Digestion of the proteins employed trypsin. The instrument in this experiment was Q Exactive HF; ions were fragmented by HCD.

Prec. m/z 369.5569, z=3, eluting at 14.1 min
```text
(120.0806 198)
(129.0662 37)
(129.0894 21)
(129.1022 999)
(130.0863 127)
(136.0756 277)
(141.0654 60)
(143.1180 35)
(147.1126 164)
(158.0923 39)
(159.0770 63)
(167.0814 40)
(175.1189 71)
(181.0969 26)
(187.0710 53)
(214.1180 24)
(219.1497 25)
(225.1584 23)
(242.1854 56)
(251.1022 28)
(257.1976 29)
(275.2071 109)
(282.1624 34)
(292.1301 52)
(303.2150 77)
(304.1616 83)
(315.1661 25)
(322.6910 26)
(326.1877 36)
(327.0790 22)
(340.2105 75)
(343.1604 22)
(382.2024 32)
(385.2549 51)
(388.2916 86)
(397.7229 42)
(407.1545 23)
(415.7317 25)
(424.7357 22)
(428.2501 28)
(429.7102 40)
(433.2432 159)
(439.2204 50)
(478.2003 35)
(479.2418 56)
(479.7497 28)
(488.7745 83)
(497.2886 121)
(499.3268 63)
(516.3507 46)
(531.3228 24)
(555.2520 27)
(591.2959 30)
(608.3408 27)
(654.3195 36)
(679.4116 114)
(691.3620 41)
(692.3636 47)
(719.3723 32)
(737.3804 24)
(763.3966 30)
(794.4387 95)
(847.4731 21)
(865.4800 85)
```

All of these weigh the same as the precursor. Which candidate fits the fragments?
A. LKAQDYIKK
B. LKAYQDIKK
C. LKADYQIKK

The answer is LKADYQIKK, option C.

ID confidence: 99%
Interpreted peaks:
  129.1022 y_1-H2O
  130.0863 y_1-NH3
  136.0756 imm(Y)
  147.1126 y_1
  225.1584 b_2-NH3
  242.1854 b_2
  257.1976 y_2-H2O
  275.2071 y_2
  315.1661 int KAD
  340.2105 y_5++
  388.2916 y_3
  397.7229 y_6++
  407.1545 int DYQ
  428.2501 b_4
  433.2432 y_7++
  488.7745 y_8-NH3++
  497.2886 y_8++
  499.3268 y_4-NH3
  516.3507 y_4
  679.4116 y_5
  719.3723 b_6
  794.4387 y_6
  847.4731 y_7-H2O
  865.4800 y_7